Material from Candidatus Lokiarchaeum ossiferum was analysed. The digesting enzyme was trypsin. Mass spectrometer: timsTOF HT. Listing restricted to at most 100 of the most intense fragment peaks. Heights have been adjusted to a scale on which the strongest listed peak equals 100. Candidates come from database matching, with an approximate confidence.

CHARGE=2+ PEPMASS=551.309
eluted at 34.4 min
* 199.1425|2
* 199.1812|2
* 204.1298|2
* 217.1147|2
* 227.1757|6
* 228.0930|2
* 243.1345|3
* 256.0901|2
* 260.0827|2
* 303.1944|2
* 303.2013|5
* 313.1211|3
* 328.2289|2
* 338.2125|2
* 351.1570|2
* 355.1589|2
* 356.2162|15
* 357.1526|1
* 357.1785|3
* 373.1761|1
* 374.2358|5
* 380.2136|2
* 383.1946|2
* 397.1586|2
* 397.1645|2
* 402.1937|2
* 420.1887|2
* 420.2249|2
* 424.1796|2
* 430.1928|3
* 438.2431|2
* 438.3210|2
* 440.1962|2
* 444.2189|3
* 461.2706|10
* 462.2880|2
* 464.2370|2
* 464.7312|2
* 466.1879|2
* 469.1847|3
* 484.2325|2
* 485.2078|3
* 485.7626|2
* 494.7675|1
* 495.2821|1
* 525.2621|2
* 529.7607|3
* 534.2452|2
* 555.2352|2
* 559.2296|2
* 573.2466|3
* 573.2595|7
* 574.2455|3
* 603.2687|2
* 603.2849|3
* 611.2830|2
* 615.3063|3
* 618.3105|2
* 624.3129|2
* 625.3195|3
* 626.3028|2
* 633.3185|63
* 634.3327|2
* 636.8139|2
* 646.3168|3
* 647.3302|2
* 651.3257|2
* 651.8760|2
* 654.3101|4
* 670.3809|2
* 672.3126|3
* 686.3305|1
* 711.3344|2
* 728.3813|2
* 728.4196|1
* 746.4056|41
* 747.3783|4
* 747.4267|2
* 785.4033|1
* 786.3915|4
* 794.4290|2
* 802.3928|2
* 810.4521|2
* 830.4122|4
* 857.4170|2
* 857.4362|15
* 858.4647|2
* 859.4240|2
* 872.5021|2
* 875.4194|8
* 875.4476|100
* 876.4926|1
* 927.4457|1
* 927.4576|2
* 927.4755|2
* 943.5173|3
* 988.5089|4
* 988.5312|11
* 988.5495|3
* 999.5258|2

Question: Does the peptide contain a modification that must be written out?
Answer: No reportable modification.

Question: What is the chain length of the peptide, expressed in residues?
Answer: It has 11 residues.

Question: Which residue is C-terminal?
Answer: Residue: lysine (K).

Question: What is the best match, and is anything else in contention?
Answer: IIEIGDSAVGK
Est. probability: 99%

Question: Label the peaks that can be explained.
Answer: a(2) at 199.1812, b(2) at 227.1757, internal-IE at 243.1345, y(3) at 303.2013, b(3)-H2O at 338.2125, b(3) at 356.2162, y(4) at 374.2358, y(5) at 461.2706, y(10)-H2O++ at 485.7626, y(10)++ at 494.7675, y(7)-H2O at 615.3063, y(7) at 633.3185, b(7) at 728.3813, y(8) at 746.4056, y(9)-H2O at 857.4362, y(9) at 875.4476, y(10) at 988.5312